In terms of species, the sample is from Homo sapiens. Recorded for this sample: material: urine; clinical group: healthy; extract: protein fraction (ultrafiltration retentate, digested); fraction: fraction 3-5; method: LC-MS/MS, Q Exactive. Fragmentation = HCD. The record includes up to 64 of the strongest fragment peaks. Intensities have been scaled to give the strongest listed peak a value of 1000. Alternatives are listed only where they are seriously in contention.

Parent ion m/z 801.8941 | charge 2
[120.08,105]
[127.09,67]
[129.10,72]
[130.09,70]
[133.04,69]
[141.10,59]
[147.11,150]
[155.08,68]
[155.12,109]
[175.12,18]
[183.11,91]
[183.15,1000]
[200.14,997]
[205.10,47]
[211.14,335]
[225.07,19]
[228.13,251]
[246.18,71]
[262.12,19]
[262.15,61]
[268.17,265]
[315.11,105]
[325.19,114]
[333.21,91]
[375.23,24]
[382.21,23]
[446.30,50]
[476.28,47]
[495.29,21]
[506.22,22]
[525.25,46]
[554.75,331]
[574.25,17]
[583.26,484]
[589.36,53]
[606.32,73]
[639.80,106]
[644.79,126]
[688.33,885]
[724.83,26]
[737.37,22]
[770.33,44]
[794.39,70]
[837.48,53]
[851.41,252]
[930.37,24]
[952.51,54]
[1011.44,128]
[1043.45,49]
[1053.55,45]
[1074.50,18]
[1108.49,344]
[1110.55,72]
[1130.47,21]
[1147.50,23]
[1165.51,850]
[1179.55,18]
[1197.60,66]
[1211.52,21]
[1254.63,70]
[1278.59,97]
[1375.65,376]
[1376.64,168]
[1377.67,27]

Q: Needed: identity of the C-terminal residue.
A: Lysine [K].

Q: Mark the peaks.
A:
147.11 y1+ +K
246.18 y2+ +V
333.21 y3+ +S
446.30 y4+ +L
606.32 y5+ +C[Carbamidomethyl]
737.37 y6+ +M
794.39 y7+ +G
851.41 y8+ +G
1011.44 y9+ +C[Carbamidomethyl]
506.22 y9++
1108.49 y10+ +P
554.75 y10++
1165.51 y11+ +G
583.26 y11++
1278.59 y12+ +I
639.80 y12++
1375.65 y13+ +P
688.33 y13++
228.13 b2+ +NI
325.19 b3+ +P
495.29 b5+ +IG
129.10 y1-H2O+
130.09 y1-NH3+
1147.50 y11-H2O+
574.25 y11-H2O++
200.14 a2+
127.09 internal GP-CO
155.08 internal GP
183.15 internal IP-CO
211.14 internal IP
268.17 internal PIG
315.11 internal GPC[Carbamidomethyl]
525.25 internal PIGPC[Carbamidomethyl]
133.04 C(cam) immonium

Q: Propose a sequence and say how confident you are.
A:
1. NIPIGPC[Carbamidomethyl]GGMC[Carbamidomethyl]LSVK (0.99)

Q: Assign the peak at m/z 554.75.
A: The peak at m/z 554.75 is assigned to y10++, which represents the last 10 residues (PCGGMCLSVK), charge 2+.

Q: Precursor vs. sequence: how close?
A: The error is +0.5 ppm relative to the theoretical m/z of 801.8937.

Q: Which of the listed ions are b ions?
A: b2, b3 and b5.